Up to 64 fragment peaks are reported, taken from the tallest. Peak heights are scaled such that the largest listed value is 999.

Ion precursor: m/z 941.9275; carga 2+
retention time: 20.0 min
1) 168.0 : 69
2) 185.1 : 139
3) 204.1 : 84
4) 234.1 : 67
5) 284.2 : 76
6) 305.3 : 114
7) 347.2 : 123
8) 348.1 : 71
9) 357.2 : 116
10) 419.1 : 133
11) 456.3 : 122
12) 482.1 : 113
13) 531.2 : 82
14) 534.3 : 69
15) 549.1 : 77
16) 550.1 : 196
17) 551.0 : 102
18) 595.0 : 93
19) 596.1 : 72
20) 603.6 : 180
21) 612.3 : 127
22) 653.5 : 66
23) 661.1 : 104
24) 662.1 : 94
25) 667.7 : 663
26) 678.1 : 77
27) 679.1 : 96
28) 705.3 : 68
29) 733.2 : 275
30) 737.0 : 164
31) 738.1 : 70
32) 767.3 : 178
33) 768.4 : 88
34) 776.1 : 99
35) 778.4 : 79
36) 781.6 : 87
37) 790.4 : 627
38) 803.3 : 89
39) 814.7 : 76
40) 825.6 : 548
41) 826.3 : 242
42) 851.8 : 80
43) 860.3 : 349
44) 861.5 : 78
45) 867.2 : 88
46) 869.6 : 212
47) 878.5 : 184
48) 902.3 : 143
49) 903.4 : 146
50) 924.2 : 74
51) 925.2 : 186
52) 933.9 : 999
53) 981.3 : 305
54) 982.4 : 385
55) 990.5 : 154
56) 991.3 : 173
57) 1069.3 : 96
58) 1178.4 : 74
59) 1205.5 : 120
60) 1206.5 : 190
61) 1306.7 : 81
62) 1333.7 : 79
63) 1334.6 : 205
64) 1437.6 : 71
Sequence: RAETFGGFDSHQMNASK
Posterior probability: 99%
Close rivals: none found
Error: -1.2 ppm; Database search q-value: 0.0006; From protein: A-kinase anchor protein 13 (AKAP13, Q12802); Organism: Homo sapiens
Fragment assignments:
933.9 → precursor-NH3²⁺
667.7 → b12²⁺
825.6 → b15²⁺
981.3 → b9
550.1 → y5
902.3 → y8
419.1 → y4
1205.5 → b11
357.2 → b3
305.3 → y3
661.1 → y6-NH3
1333.7 → b12
678.1 → y6
234.1 → y2

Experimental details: The study's record names Homo sapiens and Human coronavirus OC43. Digestion of the proteins employed trypsin. Mass spectrometer Orbitrap Fusion Lumos, fragmentation HCD. The fragment scans are low resolution (about ±0.5 m/z).